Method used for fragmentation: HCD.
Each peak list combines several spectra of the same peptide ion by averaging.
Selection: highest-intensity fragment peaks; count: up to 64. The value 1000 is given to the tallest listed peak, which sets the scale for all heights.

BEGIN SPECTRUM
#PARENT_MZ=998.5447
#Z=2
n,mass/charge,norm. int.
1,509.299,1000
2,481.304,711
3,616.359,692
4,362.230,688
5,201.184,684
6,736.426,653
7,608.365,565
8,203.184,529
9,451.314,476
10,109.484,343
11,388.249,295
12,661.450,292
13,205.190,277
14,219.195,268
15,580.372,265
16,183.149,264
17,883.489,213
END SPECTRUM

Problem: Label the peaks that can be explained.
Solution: b2 509.299; a2 481.304; b1 362.230; b4 736.426; b3 608.365; y1 451.314; y3 661.450; a3 580.372; b5 883.489

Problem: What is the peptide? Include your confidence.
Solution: [+304.2054]-GFVQFC[+57.0215]YEPIK[+304.2054] 0.99